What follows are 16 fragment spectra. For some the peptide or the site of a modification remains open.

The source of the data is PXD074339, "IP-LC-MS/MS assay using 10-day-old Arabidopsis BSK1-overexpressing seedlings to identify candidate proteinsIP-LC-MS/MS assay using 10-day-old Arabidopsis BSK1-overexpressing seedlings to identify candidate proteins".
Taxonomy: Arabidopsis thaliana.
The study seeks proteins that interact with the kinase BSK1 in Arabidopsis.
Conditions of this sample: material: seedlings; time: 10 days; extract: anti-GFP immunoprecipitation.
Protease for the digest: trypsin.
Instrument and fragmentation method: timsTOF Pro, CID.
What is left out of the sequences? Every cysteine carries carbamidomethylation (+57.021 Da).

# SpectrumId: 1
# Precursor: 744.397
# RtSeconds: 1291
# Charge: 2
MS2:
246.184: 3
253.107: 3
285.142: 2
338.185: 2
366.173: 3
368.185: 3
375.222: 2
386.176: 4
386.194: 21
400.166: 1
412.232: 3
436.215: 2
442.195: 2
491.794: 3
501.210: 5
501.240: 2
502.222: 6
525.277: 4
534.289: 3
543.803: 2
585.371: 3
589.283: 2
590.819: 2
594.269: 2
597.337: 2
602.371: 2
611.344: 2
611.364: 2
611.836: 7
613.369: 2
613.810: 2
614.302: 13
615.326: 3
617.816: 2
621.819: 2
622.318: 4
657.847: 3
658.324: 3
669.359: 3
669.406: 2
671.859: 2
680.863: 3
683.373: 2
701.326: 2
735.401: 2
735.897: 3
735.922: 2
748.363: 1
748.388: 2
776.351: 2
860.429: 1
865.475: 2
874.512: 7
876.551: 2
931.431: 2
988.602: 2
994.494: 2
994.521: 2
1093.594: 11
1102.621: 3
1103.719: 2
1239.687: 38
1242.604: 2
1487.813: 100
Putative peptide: TFHDLSGKQVEVK
Conf.: secure
Peaks accounted for: y2 246.184, y3 375.222, y8 874.512, y10 1102.621, y11 1239.687, b3 386.176, b4 501.210, b5 614.302, b6 701.326, b11 1242.604, b11^2 621.819, y11-18^2 611.344, y11-17^2 611.836, prec-18^2 735.401, prec-17^2 735.897, internal-FHD 400.166

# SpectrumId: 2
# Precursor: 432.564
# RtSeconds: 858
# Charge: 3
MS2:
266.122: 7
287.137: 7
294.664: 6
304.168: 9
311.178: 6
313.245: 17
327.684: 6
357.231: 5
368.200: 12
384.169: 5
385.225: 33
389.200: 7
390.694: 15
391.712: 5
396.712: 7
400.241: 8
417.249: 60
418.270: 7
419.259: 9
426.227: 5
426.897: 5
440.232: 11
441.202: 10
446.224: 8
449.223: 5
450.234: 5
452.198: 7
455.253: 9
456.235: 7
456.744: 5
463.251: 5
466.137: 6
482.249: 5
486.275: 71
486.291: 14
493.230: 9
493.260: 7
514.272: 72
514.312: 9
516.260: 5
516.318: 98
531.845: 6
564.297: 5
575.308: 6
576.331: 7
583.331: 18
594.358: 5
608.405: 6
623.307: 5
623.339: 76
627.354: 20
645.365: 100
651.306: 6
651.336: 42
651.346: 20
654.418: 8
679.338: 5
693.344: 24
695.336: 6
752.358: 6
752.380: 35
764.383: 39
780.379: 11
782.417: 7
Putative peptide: LRDEHEVLER
Conf.: secure
Peaks accounted for: y2 304.168, y3 417.249, y4 516.318, y5 645.365, y6 782.417, y6^2 391.712, y7^2 456.235, b3 385.225, b4 514.272, b5 651.336, b6 780.379, b6^2 390.694, b7^2 440.232, y2-17 287.137, y5-18 627.354, b3-17 368.200, a3 357.231, a4 486.275, a6 752.380, prec-17^3 426.897

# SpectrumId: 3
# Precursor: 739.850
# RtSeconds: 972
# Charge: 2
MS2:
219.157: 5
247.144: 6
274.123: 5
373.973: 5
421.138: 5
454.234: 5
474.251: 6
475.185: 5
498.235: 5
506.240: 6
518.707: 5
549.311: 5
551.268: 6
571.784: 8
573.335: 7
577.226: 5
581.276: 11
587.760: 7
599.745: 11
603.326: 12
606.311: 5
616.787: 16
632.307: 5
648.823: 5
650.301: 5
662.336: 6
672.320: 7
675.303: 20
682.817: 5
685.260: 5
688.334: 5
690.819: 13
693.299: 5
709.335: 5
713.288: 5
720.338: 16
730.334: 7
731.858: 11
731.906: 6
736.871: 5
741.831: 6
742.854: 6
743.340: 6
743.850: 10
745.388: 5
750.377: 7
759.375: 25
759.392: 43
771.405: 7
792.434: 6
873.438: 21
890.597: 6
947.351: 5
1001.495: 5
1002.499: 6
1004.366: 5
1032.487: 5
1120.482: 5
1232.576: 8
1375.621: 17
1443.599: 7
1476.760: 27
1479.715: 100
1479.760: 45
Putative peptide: VFACQNPSTQGGGR
Conf.: probable
Peaks accounted for: y5 474.251, y7 662.336, y8 759.392, y9 873.438, y10 1001.495, y12 1232.576, y12^2 616.787, y10 iso1 1002.499

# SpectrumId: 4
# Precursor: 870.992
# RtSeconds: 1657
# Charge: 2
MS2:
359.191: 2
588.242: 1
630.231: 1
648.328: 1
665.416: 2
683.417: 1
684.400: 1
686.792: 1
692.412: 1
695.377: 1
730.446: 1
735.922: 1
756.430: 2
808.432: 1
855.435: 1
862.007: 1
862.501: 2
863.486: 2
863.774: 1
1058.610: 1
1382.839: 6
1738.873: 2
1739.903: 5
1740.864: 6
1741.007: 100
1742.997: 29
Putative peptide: TKEPKVETVTLGPSVR
Conf.: uncertain
Peaks accounted for: y14^2 756.430, b3 359.191, b6 683.417, prec-18^2 862.007, prec-18^2 iso1 862.501

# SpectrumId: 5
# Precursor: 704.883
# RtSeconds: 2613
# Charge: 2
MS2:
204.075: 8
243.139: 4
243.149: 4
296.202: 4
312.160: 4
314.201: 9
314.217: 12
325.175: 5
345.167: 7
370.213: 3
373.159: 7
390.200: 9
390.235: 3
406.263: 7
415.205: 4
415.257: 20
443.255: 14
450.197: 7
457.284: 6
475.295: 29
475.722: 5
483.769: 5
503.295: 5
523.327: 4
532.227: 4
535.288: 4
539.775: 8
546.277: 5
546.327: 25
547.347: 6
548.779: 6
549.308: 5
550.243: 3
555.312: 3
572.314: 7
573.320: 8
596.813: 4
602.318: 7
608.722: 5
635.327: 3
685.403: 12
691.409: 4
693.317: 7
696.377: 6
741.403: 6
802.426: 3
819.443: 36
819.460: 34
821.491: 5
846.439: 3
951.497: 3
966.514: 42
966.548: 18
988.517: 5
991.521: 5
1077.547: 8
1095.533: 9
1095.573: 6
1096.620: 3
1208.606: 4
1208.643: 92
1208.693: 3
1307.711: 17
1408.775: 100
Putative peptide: TVLEFLCAAKEK
Conf.: secure
Peaks accounted for: y4 475.295, y5 546.327, y7 819.443, y8 966.514, y8^2 483.769, y9 1095.573, y10 1208.643, y11 1307.711, b4 443.255, y4-18 457.284, y6-17^2 345.167, y7-17 802.426, y9-18 1077.547, y9-17^2 539.775, b3-18 296.202, b5-18 572.314, b6-18 685.403, a4 415.257, prec-17^2 696.377

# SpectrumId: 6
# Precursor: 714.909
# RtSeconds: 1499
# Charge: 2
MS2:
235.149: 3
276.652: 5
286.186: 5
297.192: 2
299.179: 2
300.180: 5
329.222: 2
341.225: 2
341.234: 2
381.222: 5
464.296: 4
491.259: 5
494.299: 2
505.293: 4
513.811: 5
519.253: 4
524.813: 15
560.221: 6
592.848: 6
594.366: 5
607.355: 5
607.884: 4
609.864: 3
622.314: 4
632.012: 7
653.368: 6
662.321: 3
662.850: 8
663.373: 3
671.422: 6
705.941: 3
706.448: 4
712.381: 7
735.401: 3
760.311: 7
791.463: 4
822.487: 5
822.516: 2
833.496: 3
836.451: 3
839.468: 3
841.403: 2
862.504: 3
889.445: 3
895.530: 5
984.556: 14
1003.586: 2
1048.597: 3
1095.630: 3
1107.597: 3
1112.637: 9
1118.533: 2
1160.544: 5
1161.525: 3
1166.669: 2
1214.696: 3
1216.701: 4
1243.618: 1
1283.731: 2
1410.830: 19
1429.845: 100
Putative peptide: SKTKYEVVLYAK
Conf.: probable
Peaks accounted for: y4 494.299, y8 984.556, y9 1112.637, y10^2 607.355, b7 836.451, b9 1048.597, b9^2 524.813

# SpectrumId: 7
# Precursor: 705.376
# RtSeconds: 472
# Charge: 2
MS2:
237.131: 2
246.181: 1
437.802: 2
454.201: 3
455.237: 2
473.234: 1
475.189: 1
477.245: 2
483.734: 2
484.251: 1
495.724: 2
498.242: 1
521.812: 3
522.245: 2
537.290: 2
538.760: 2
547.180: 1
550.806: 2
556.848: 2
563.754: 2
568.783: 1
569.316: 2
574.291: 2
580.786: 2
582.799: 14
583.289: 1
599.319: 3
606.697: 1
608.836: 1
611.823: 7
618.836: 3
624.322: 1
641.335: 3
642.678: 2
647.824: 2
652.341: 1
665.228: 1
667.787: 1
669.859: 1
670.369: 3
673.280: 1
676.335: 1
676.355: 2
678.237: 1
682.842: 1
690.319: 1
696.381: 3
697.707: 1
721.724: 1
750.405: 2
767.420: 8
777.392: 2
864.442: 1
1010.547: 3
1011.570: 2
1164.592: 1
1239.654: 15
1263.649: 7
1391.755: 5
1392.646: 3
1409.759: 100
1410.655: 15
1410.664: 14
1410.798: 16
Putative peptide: AVQTDKPTGEHVK
Conf.: probable
Peaks accounted for: y2 246.181, y5 569.316, y6 670.369, y7 767.420, y9 1010.547, y11 1239.654, y12^2 669.859, b11 1164.592, b11^2 582.799, b12 1263.649, y6-18 652.341, y11-17^2 611.823, b11-17^2 574.291, prec-18^2 696.381, prec 1409.759

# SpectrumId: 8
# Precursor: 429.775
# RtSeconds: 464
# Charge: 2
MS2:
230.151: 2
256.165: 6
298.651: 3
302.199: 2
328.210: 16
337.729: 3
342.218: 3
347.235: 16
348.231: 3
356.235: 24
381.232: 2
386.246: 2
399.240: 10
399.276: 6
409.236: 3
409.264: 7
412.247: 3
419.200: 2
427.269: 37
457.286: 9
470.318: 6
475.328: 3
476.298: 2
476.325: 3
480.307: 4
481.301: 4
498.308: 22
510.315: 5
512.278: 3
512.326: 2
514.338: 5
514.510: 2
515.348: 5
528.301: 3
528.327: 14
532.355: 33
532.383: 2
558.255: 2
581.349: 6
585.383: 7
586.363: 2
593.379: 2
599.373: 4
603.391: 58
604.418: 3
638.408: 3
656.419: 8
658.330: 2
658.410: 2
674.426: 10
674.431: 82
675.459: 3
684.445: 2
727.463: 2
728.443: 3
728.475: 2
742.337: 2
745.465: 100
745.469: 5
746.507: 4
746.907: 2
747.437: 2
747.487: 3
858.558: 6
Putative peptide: IAAAGKVTK
Conf.: secure
Peaks accounted for: y3 347.235, y4 475.328, y5 532.355, y6 603.391, y6^2 302.199, y7 674.426, y8 745.465, b3 256.165, b6 512.326, y2-18 230.151, y5-18 514.338, y6-18 585.383, y6-17 586.363, y7-18 656.419, y8-18 727.463, y8-17 728.443, b7-18 593.379, internal-AGKV 356.235, internal-GKVT 386.246

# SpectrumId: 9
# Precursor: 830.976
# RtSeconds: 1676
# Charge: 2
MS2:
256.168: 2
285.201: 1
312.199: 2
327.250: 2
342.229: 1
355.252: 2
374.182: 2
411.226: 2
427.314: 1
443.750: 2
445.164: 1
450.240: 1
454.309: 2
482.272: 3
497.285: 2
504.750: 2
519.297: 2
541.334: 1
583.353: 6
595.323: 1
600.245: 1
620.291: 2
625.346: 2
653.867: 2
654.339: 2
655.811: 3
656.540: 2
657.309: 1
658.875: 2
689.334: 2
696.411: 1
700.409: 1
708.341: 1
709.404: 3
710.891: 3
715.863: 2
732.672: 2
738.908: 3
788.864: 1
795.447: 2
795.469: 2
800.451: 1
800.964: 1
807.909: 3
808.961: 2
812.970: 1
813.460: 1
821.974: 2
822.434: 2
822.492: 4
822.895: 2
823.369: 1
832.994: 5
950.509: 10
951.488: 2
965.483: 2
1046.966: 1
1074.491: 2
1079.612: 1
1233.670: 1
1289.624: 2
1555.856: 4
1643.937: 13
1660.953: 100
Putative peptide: ALAVVEKPIEEHTPK
Conf.: probable
Peaks accounted for: y4 482.272, y8 950.509, y11^2 653.867, y13^2 738.908, y14^2 795.447, b3 256.168, b5 454.309, b6 583.353, b12^2 658.875, b13^2 709.404, y10-18^2 595.323, prec-18^2 821.974, prec 1660.953

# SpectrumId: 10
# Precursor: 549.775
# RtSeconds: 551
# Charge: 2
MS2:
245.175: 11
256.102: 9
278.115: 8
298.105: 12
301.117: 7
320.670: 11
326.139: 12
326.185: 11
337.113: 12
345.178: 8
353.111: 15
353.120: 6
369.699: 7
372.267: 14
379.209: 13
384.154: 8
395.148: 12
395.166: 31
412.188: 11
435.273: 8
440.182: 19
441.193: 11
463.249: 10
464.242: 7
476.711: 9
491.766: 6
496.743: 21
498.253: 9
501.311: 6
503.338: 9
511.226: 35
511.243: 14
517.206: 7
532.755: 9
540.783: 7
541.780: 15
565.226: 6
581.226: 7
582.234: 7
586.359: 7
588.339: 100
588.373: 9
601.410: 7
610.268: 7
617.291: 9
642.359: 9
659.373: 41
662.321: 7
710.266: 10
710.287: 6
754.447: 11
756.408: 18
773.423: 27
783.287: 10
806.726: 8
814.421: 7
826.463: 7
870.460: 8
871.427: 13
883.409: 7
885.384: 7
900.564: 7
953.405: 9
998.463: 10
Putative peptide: (pyro)-QVDNASEKPK
Conf.: secure
Peaks accounted for: y3 372.267, y4 501.311, y5 588.339, y6 659.373, y7 773.423, b3 326.139, b4 440.182, b5 511.226, y6-17 642.359, y7-17 756.408, y8-17 871.427, b6-17 581.226, b7-17 710.266, a4 412.188, prec-18^2 540.783, internal-DNA 301.117, internal-SEK 345.178

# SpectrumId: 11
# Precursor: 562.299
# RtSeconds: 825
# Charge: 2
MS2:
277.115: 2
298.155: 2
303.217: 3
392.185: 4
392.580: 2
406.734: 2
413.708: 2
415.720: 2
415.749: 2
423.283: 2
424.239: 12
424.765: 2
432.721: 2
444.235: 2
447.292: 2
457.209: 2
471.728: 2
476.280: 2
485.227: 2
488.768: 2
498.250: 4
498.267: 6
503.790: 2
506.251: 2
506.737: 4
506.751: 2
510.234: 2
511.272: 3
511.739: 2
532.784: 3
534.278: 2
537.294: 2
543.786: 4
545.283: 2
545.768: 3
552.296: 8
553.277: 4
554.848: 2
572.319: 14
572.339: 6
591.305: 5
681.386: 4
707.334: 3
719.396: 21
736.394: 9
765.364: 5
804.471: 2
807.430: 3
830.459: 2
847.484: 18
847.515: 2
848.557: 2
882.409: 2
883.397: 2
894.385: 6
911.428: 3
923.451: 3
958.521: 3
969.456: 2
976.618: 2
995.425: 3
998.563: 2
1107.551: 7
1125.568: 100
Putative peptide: FEKFGPDRK
Conf.: secure
Peaks accounted for: y2 303.217, y5 572.319, y6 719.396, y7 847.484, y7^2 424.239, y8^2 488.768, b2 277.115, b4 552.296, y4-17 498.267, y7-17 830.459, y8-18 958.521, b4-18 534.278, b5-18 591.305

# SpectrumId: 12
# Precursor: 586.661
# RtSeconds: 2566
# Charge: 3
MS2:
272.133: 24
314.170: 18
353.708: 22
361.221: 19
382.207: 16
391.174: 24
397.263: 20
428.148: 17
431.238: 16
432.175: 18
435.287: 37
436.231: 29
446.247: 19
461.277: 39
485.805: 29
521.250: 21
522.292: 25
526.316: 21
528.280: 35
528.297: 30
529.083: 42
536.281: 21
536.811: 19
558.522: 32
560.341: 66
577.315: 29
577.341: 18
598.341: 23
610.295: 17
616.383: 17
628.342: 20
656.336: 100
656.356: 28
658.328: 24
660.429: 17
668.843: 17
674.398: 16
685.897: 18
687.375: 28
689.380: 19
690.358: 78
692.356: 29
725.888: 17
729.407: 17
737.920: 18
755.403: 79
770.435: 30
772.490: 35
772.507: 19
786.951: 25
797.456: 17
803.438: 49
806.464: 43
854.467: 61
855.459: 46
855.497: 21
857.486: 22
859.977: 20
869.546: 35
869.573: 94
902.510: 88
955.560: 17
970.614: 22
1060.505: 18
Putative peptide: QGLAGTPYTPLVGDLKK
Conf.: probable
Peaks accounted for: y5 560.341, y7 772.490, y8 869.546, y9^2 485.805, y15^2 786.951, b6 528.280, y13-18^2 685.897, y16-18^2 806.464

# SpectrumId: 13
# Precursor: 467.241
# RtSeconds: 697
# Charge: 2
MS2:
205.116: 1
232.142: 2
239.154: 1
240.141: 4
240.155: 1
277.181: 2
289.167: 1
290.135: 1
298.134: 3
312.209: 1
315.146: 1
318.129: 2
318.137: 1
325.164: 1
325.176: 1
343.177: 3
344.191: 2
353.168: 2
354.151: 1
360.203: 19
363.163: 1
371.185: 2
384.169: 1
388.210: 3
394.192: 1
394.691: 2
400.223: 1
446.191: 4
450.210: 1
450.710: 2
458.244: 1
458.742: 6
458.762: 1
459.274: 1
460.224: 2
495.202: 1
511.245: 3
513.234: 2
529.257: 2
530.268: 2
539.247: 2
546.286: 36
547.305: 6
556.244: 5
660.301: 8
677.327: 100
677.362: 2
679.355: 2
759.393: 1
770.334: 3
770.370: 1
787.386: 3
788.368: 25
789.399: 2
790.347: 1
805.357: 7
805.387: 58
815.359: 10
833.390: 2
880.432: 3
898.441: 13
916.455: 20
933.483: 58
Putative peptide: KQMWQGR
Conf.: secure
Peaks accounted for: y2 232.142, y3 360.203, y4 546.286, y5 677.327, y6 805.387, b3 388.210, y3-17 343.177, y4-17 529.257, y5-17 660.301, b2-18 239.154, b6-18^2 371.185, prec-18^2 458.244, prec 933.483, internal-MW-28 290.135, internal-MW 318.129, internal-QMW 446.191

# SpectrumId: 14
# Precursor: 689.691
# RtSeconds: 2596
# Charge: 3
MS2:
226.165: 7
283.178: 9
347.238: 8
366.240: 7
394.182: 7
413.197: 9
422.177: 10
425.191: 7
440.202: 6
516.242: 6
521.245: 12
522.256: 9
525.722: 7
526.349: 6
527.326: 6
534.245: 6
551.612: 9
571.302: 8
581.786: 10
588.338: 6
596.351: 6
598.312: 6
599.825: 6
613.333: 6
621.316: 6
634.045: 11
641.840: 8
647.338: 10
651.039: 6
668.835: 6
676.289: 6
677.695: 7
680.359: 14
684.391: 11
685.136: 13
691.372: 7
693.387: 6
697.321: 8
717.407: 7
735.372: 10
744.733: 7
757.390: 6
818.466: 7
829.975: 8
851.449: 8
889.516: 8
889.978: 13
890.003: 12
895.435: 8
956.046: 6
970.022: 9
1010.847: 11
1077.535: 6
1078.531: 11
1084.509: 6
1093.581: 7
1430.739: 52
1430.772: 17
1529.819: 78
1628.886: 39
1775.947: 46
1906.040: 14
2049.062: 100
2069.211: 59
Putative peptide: QYFVVAGPKPEGFGQDSLK
Conf.: probable
Peaks accounted for: y3 347.238, y6 647.338, y8 851.449, y10 1077.535, y13^2 680.359, y14 1430.739, y15 1529.819, y16 1628.886, y17 1775.947, y18^2 970.022, b3-17 422.177, b4-17 521.245, b11-18^2 599.825, b17-18^2 895.435, internal-GPK 283.178

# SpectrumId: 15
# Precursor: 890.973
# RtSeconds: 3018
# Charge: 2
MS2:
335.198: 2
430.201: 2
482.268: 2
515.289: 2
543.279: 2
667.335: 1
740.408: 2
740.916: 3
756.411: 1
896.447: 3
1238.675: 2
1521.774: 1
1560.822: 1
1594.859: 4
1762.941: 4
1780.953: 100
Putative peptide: SVDQLTLKDIADFTSK
Conf.: probable
Peaks accounted for: y3 335.198, y4 482.268, y8 896.447, y11 1238.675, y13^2 740.408, y14 1594.859, b4 430.201, b5 543.279, a5 515.289, prec 1780.953, y13^2 iso1 740.916

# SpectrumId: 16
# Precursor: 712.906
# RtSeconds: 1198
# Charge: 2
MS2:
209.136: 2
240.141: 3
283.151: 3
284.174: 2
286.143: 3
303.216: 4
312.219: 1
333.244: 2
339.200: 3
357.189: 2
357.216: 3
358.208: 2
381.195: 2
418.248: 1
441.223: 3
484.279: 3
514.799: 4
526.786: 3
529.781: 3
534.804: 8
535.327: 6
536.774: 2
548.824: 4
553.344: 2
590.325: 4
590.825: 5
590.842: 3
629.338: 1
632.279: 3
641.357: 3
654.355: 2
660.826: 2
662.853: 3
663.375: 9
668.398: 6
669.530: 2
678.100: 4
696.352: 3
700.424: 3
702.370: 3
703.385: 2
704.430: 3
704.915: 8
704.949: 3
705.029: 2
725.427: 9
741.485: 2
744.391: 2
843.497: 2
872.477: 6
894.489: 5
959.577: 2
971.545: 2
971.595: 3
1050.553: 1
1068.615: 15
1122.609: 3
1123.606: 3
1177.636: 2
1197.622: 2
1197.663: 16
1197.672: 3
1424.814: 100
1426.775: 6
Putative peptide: VKEPVFGLHDKR
Conf.: secure
Peaks accounted for: y2 303.216, y3 418.248, y5 668.398, y7 872.477, y8 971.545, y9 1068.615, y9^2 534.804, y10 1197.622, y11^2 663.375, b3 357.216, b5 553.344, b10 1122.609, y10-18^2 590.325, y11-18^2 654.355, b3-18 339.200, b5-18 535.327, prec 1424.814, y10-18^2 iso1 590.825, b10 iso1 1123.606